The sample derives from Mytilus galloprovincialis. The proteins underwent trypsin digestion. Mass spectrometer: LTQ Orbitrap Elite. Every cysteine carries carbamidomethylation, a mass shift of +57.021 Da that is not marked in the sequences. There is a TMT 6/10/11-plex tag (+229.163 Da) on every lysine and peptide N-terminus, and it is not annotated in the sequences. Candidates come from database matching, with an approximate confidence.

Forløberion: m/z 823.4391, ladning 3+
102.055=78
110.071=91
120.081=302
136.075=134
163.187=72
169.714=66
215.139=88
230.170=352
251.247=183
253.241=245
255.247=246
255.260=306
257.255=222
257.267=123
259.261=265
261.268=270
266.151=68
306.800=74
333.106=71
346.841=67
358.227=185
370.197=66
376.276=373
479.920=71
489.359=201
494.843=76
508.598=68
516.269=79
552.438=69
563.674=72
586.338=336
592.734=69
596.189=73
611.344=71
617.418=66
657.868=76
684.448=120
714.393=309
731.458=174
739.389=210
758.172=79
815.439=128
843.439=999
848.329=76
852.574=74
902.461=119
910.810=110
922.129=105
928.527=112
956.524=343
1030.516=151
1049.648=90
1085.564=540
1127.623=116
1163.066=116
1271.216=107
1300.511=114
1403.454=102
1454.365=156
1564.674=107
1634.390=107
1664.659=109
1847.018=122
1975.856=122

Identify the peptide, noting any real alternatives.
QLDQEIELFSSSMNQLK
Chance of being right: 0.99

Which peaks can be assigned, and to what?
- y1, 376.276
- y2, 489.359
- y3, 617.418
- y4, 731.458
- b1, 358.227
- b3, 586.338
- b4, 714.393
- b5, 843.439
- b6, 956.524
- b7, 1085.564
- a5, 815.439
- a6, 928.527
- imm E, 102.055
- imm F, 120.081
- whole tag, 230.170

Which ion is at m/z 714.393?
At m/z 714.393 the ion is b4, which denotes the first 4 residues (QLDQ), charge 1+.